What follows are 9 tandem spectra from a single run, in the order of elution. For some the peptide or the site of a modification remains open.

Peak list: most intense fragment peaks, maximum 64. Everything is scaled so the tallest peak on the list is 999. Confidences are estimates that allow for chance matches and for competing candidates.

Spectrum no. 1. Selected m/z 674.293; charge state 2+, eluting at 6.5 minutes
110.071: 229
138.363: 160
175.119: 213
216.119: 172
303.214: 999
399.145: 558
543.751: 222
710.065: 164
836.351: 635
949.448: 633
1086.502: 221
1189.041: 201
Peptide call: TC(cam)HIQ(deam)EC(cam)DKR (fairly confident)
Calculated monoisotopic mass: 1346.5707 Da
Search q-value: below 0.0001
Taxon: Homo sapiens
Annotation:
110.071: 229 = Imm-H
138.363: 160 = n/a
175.119: 213 = y_1
216.119: 172 = n/a
303.214: 999 = y_2
399.145: 558 = b_3
543.751: 222 = y_8^2+
710.065: 164 = n/a
836.351: 635 = y_6
949.448: 633 = y_7
1086.502: 221 = y_8
1189.041: 201 = n/a

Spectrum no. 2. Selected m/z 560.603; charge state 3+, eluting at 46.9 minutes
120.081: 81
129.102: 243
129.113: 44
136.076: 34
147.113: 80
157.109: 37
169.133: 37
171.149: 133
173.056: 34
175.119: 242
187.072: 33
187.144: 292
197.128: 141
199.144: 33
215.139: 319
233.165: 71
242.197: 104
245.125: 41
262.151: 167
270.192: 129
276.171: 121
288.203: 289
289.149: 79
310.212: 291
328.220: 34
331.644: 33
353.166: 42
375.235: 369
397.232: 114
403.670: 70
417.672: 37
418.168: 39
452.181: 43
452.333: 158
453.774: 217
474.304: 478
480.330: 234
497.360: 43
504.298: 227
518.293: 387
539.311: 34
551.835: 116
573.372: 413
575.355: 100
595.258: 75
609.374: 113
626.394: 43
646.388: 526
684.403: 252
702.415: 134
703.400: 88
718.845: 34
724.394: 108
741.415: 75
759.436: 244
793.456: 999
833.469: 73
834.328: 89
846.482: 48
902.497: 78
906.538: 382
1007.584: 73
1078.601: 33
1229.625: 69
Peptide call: RIPIEDGSGEVVLSR, carrying an iron(III) ion in place of three protons (+52.911 Da) at an undetermined site (fairly confident)
Taxon: Homo sapiens
Annotation:
120.081: 81 = n/a
129.102: 243 = n/a
129.113: 44 = a_1
136.076: 34 = n/a
147.113: 80 = n/a
157.109: 37 = y_1-18
169.133: 37 = n/a
171.149: 133 = n/a
173.056: 34 = n/a
175.119: 242 = y_1
187.072: 33 = n/a
187.144: 292 = n/a
197.128: 141 = n/a
199.144: 33 = n/a
215.139: 319 = n/a
233.165: 71 = n/a
242.197: 104 = a_2
245.125: 41 = y_2-17
262.151: 167 = y_2
270.192: 129 = b_2
276.171: 121 = n/a
288.203: 289 = n/a
289.149: 79 = n/a
310.212: 291 = n/a
328.220: 34 = n/a
331.644: 33 = n/a
353.166: 42 = n/a
375.235: 369 = y_3
397.232: 114 = n/a
403.670: 70 = n/a
417.672: 37 = b_7^2+
418.168: 39 = n/a
452.181: 43 = b_8-18^2+
452.333: 158 = a_4
453.774: 217 = n/a
474.304: 478 = y_4
480.330: 234 = b_4
497.360: 43 = n/a
504.298: 227 = n/a
518.293: 387 = n/a
539.311: 34 = n/a
551.835: 116 = n/a
573.372: 413 = y_5
575.355: 100 = n/a
595.258: 75 = n/a
609.374: 113 = b_5
626.394: 43 = n/a
646.388: 526 = n/a
684.403: 252 = y_6-18
702.415: 134 = y_6
703.400: 88 = n/a
718.845: 34 = n/a
724.394: 108 = n/a
741.415: 75 = n/a
759.436: 244 = y_7
793.456: 999 = n/a
833.469: 73 = n/a
834.328: 89 = b_7
846.482: 48 = n/a
902.497: 78 = n/a
906.538: 382 = n/a
1007.584: 73 = n/a
1078.601: 33 = n/a
1229.625: 69 = n/a

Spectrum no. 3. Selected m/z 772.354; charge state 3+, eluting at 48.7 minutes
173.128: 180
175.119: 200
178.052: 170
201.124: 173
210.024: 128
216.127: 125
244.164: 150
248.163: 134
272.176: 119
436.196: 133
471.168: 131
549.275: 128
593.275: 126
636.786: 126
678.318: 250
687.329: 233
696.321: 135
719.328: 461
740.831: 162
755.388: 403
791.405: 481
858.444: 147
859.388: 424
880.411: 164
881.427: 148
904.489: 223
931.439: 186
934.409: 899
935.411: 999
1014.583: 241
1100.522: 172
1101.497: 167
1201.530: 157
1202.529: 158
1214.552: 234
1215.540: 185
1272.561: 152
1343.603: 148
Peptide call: KC(cam)YFPYLENGYNQ(deam)NYGRK (doubtful) or KC(cam)YFPYLENGYNQNYGR(cit)K (doubtful) or KC(cam)YFPYLENGYN(deam)QNYGRK (doubtful) or KC(cam)YFPYLENGYNQN(deam)YGRK (doubtful)
Too few site-determining ions to place the modification firmly.
Annotation for the leading candidate:
173.128: 180 = n/a
175.119: 200 = n/a
178.052: 170 = n/a
201.124: 173 = n/a
210.024: 128 = n/a
216.127: 125 = n/a
244.164: 150 = n/a
248.163: 134 = n/a
272.176: 119 = n/a
436.196: 133 = n/a
471.168: 131 = internal C(cam)YF
549.275: 128 = n/a
593.275: 126 = n/a
636.786: 126 = b_10^2+
678.318: 250 = b_5-18
687.329: 233 = n/a
696.321: 135 = b_5
719.328: 461 = n/a
740.831: 162 = n/a
755.388: 403 = n/a
791.405: 481 = n/a
858.444: 147 = n/a
859.388: 424 = b_6
880.411: 164 = y_7
881.427: 148 = n/a
904.489: 223 = n/a
931.439: 186 = n/a
934.409: 899 = n/a
935.411: 999 = n/a
1014.583: 241 = n/a
1100.522: 172 = y_9
1101.497: 167 = b_8
1201.530: 157 = n/a
1202.529: 158 = n/a
1214.552: 234 = y_10
1215.540: 185 = b_9
1272.561: 152 = b_10
1343.603: 148 = y_11

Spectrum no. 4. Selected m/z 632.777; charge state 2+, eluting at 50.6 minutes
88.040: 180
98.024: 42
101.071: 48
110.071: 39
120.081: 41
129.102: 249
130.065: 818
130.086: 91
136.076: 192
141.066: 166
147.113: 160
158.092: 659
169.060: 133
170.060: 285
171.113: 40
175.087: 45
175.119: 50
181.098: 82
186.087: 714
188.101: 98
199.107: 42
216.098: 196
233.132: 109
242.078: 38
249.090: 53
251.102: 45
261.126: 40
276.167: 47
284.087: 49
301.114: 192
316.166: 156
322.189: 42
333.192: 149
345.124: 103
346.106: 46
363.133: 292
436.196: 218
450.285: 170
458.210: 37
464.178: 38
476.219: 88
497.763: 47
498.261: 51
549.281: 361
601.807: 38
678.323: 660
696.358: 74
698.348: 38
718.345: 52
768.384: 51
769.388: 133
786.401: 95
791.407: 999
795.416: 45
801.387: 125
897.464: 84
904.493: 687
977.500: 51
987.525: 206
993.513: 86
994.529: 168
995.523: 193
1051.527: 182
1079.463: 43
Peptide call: none found

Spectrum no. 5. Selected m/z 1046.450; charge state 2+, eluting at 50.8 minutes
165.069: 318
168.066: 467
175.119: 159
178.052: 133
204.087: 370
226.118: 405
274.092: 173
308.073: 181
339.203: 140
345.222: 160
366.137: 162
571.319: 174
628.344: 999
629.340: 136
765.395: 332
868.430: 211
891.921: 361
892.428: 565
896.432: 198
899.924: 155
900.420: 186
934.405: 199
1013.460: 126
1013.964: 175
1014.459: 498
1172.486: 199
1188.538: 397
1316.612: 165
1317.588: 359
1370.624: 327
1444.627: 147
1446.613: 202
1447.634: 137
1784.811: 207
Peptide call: M(ox)C(cam)PQLQ(deam)Q(deam)YEMHGPEGLR (fairly confident) or M(ox)C(cam)PQ(deam)LQQ(deam)YEMHGPEGLR (doubtful)
Too few site-determining ions to place the modification firmly.
Calculated monoisotopic mass: 2090.8860 Da
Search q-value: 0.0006
Taxon: Homo sapiens
Annotation for the leading candidate:
165.069: 318 = n/a
168.066: 467 = n/a
175.119: 159 = y_1
178.052: 133 = n/a
204.087: 370 = n/a
226.118: 405 = n/a
274.092: 173 = n/a
308.073: 181 = b_2
339.203: 140 = internal PQL
345.222: 160 = y_3
366.137: 162 = n/a
571.319: 174 = y_5
628.344: 999 = y_6
629.340: 136 = n/a
765.395: 332 = y_7
868.430: 211 = n/a
891.921: 361 = n/a
892.428: 565 = n/a
896.432: 198 = y_8
899.924: 155 = n/a
900.420: 186 = n/a
934.405: 199 = n/a
1013.460: 126 = n/a
1013.964: 175 = n/a
1014.459: 498 = n/a
1172.486: 199 = n/a
1188.538: 397 = y_10
1316.612: 165 = n/a
1317.588: 359 = y_11
1370.624: 327 = n/a
1444.627: 147 = n/a
1446.613: 202 = y_12
1447.634: 137 = n/a
1784.811: 207 = y_15

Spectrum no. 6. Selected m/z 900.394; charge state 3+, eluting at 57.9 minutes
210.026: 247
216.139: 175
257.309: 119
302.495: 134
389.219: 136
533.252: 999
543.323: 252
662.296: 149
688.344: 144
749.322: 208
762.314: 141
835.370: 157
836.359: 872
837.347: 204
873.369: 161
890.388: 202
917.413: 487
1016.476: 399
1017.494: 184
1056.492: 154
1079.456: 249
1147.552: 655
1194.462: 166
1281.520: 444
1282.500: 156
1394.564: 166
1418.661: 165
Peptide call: TTGGKDEEVVQC(cam)LSDGWSSQ(deam)PTC(cam)R with an M+1 precursor (fairly confident) or TTGGKDEEVVQ(deam)C(cam)LSDGWSSQ(deam)PTC(cam)R (doubtful)
A deamidated peptide is hard to tell from a heavier isotope of the unmodified one.
Calculated monoisotopic mass: 2697.1647 Da
Taxon: Homo sapiens
Annotation for the leading candidate:
210.026: 247 = n/a
216.139: 175 = n/a
257.309: 119 = n/a
302.495: 134 = n/a
389.219: 136 = n/a
533.252: 999 = y_4
543.323: 252 = n/a
662.296: 149 = y_5
688.344: 144 = n/a
749.322: 208 = y_6
762.314: 141 = n/a
835.370: 157 = n/a
836.359: 872 = y_7
837.347: 204 = n/a
873.369: 161 = n/a
890.388: 202 = n/a
917.413: 487 = b_9
1016.476: 399 = b_10
1017.494: 184 = n/a
1056.492: 154 = n/a
1079.456: 249 = y_9
1147.552: 655 = n/a
1194.462: 166 = y_10
1281.520: 444 = y_11
1282.500: 156 = n/a
1394.564: 166 = n/a
1418.661: 165 = n/a

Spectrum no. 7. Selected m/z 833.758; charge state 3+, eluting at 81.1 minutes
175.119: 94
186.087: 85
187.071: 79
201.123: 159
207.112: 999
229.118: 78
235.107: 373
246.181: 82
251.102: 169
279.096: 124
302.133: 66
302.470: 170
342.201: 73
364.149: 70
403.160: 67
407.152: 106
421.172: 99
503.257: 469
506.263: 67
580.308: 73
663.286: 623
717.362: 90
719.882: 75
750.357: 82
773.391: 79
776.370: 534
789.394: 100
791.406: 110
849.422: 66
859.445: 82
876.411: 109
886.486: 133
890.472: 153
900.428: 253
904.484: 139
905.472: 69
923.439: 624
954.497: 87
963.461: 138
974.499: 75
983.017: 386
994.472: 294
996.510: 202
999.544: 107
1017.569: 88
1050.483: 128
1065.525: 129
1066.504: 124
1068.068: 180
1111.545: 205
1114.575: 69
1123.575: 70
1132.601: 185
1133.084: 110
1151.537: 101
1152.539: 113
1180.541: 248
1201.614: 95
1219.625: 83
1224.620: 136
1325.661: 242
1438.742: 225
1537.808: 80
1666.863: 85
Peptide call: SFEGLGQLEVLTLDHNQ(deam)LQEVK with an M+1 precursor (fairly confident)
Calculated monoisotopic mass: 2497.2700 Da
Taxon: Homo sapiens
Annotation:
175.119: 94 = n/a
186.087: 85 = n/a
187.071: 79 = n/a
201.123: 159 = n/a
207.112: 999 = a_2
229.118: 78 = n/a
235.107: 373 = b_2
246.181: 82 = y_2
251.102: 169 = n/a
279.096: 124 = n/a
302.133: 66 = n/a
302.470: 170 = n/a
342.201: 73 = internal LEV
364.149: 70 = b_3
403.160: 67 = b_4-18
407.152: 106 = n/a
421.172: 99 = b_4
503.257: 469 = n/a
506.263: 67 = n/a
580.308: 73 = n/a
663.286: 623 = n/a
717.362: 90 = n/a
719.882: 75 = y_12^2+
750.357: 82 = n/a
773.391: 79 = n/a
776.370: 534 = n/a
789.394: 100 = n/a
791.406: 110 = n/a
849.422: 66 = n/a
859.445: 82 = y_7
876.411: 109 = n/a
886.486: 133 = n/a
890.472: 153 = y_15^2+
900.428: 253 = n/a
904.484: 139 = n/a
905.472: 69 = n/a
923.439: 624 = n/a
954.497: 87 = y_16^2+
963.461: 138 = n/a
974.499: 75 = y_17-17^2+
983.017: 386 = y_17^2+
994.472: 294 = n/a
996.510: 202 = y_8
999.544: 107 = n/a
1017.569: 88 = n/a
1050.483: 128 = n/a
1065.525: 129 = n/a
1066.504: 124 = n/a
1068.068: 180 = y_19^2+
1111.545: 205 = y_9
1114.575: 69 = n/a
1123.575: 70 = y_20-18^2+
1132.601: 185 = y_20^2+
1133.084: 110 = n/a
1151.537: 101 = n/a
1152.539: 113 = n/a
1180.541: 248 = n/a
1201.614: 95 = n/a
1219.625: 83 = n/a
1224.620: 136 = y_10
1325.661: 242 = y_11
1438.742: 225 = y_12
1537.808: 80 = y_13
1666.863: 85 = y_14
Probably co-isolated: EVGTPHGIILDSVDAAFIC(cam)PGSSR (3+, m/z 833.42): 175.119 (y_1), 229.118 (b_2), 503.257 (y_5), 663.286 (y_6), 776.370 (y_7), 791.406 (b_8), 904.484 (b_9), 923.439 (y_8), 994.472 (y_9), 1017.569 (b_10), 1180.541 (y_11), 1219.625 (b_12)

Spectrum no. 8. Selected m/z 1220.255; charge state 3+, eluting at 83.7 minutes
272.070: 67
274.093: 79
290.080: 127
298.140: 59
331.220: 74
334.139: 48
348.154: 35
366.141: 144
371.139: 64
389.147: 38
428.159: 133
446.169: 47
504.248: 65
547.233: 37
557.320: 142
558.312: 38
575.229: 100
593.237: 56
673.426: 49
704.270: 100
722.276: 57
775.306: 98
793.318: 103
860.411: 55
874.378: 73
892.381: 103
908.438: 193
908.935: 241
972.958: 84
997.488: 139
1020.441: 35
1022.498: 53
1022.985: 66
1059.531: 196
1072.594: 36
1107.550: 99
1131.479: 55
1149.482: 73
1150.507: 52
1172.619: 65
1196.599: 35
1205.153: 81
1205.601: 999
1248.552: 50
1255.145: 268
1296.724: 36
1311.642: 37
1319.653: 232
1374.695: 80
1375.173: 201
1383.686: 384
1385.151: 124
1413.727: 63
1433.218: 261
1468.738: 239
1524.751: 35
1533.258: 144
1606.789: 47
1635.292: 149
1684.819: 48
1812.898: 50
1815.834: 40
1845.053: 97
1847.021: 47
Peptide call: EC(cam)VGFEAVQEVPVGLVQ(deam)PASATLYDYYNPERR with an M+1 precursor (fairly confident)
Calculated monoisotopic mass: 3656.7457 Da
Annotation:
272.070: 67 = b_2-18
274.093: 79 = n/a
290.080: 127 = b_2
298.140: 59 = internal Q(deam)PA
331.220: 74 = y_2
334.139: 48 = internal GFE
348.154: 35 = internal FEA
366.141: 144 = n/a
371.139: 64 = b_3-18
389.147: 38 = b_3
428.159: 133 = b_4-18
446.169: 47 = b_4
504.248: 65 = n/a
547.233: 37 = n/a
557.320: 142 = y_4
558.312: 38 = n/a
575.229: 100 = b_5-18
593.237: 56 = b_5
673.426: 49 = n/a
704.270: 100 = b_6-18
722.276: 57 = b_6
775.306: 98 = b_7-18
793.318: 103 = b_7
860.411: 55 = n/a
874.378: 73 = b_8-18
892.381: 103 = b_8
908.438: 193 = y_15^2+
908.935: 241 = y_15^2+ isotope
972.958: 84 = y_16^2+
997.488: 139 = y_7
1020.441: 35 = b_9
1022.498: 53 = y_17^2+
1022.985: 66 = n/a
1059.531: 196 = n/a
1072.594: 36 = n/a
1107.550: 99 = y_19^2+
1131.479: 55 = b_10-18
1149.482: 73 = b_10
1150.507: 52 = n/a
1172.619: 65 = n/a
1196.599: 35 = y_21-18^2+
1205.153: 81 = n/a
1205.601: 999 = y_21^2+
1248.552: 50 = b_11
1255.145: 268 = y_22^2+
1296.724: 36 = n/a
1311.642: 37 = n/a
1319.653: 232 = y_23^2+
1374.695: 80 = y_24-18^2+
1375.173: 201 = y_24-17^2+
1383.686: 384 = y_24^2+
1385.151: 124 = n/a
1413.727: 63 = n/a
1433.218: 261 = y_25^2+
1468.738: 239 = y_26^2+
1524.751: 35 = y_27-17^2+
1533.258: 144 = y_27^2+
1606.789: 47 = y_28^2+
1635.292: 149 = y_29^2+
1684.819: 48 = y_30^2+
1812.898: 50 = n/a
1815.834: 40 = y_15
1845.053: 97 = n/a
1847.021: 47 = n/a

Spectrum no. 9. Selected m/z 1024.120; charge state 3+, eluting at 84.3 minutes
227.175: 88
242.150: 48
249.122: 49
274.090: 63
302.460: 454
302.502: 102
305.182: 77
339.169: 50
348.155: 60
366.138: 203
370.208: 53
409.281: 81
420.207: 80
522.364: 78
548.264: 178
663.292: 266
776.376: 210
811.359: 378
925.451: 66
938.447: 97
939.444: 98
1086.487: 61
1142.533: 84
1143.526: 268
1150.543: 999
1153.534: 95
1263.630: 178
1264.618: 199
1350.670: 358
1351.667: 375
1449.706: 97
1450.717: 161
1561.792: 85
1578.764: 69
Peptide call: YTTFEYPNTISFSC(cam)NTGFYLN(deam)GADSAK with an M+1 precursor (leaning) or YTTFEYPNTISFSC(cam)N(deam)TGFYLN(deam)GADSAK (doubtful) or YTTFEYPN(deam)TISFSC(cam)NTGFYLN(deam)GADSAK (doubtful)
Taxon: Homo sapiens
Annotation for the leading candidate:
227.175: 88 = n/a
242.150: 48 = n/a
249.122: 49 = n/a
274.090: 63 = n/a
302.460: 454 = n/a
302.502: 102 = n/a
305.182: 77 = y_3
339.169: 50 = n/a
348.155: 60 = b_3-18
366.138: 203 = n/a
370.208: 53 = n/a
409.281: 81 = n/a
420.207: 80 = y_4
522.364: 78 = n/a
548.264: 178 = y_6
663.292: 266 = y_7
776.376: 210 = y_8
811.359: 378 = n/a
925.451: 66 = n/a
938.447: 97 = n/a
939.444: 98 = y_9
1086.487: 61 = n/a
1142.533: 84 = n/a
1143.526: 268 = y_11
1150.543: 999 = n/a
1153.534: 95 = n/a
1263.630: 178 = n/a
1264.618: 199 = n/a
1350.670: 358 = n/a
1351.667: 375 = n/a
1449.706: 97 = n/a
1450.717: 161 = n/a
1561.792: 85 = n/a
1578.764: 69 = n/a

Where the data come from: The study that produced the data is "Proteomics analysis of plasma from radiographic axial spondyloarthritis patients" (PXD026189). Sample source (organism): Homo sapiens. Conditions of this sample: material: depleted plasma; treatment: adalimumab; clinical group: axial spondyloarthritis, responder. Digest: trypsin. The mass spectrometer was Q Exactive HF.